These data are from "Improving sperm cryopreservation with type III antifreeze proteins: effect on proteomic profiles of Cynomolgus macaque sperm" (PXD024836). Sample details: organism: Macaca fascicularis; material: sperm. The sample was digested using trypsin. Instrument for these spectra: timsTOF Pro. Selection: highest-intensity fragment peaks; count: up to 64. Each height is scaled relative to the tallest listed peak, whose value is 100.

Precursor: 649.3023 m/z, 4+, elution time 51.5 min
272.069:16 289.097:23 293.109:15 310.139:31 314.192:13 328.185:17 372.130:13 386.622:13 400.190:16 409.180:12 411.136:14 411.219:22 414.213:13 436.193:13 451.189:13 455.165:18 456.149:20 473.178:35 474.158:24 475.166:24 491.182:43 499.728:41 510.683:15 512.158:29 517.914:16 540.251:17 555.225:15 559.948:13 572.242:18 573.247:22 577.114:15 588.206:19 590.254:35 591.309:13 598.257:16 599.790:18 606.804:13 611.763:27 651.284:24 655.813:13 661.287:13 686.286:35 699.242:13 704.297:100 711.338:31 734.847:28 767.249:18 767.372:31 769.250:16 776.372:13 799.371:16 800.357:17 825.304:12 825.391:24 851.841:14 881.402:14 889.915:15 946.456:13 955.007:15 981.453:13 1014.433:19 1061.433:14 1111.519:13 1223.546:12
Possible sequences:
#1 QC[+57.0215]TTVNLEDLVVAHHEMGHIQY [90%]
Molecular formula: C111H172N32O36S2
Theoretical neutral mass: 2593.2053 Da
Precursor mass error: -9.7 ppm
Intensity explained: 42%
Backbone bonds with an ion: 8 of 21
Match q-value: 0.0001
Measured neutral mass: 2593.180 Da
Residues the ladder does not order: Q1-C2, L7-D9, L10-V12, A13-H14, H15-I20, Q21-Y22
Annotated peaks: [(310.139, "y(2) +QY"), (1014.433, "y(8)"), (611.763, "y(10)++ +AH"), (767.372, "y(13)++ +LVV"), (289.097, "b(2) +QC[+57.0215]"), (491.182, "b(4) +TT"), (590.254, "b(5) +V"), (704.297, "b(6) +N"), (1061.433, "b(9) +LED"), (293.109, "y(2)-NH3"), (272.069, "b(2)-NH3"), (372.130, "b(3)-H2O"), (473.178, "b(4)-H2O"), (474.158, "b(4)-NH3"), (572.242, "b(5)-H2O"), (686.286, "b(6)-H2O"), (799.371, "b(7)-H2O"), (800.357, "b(7)-NH3"), (328.185, "internal DLV"), (455.165, "internal HEMG")]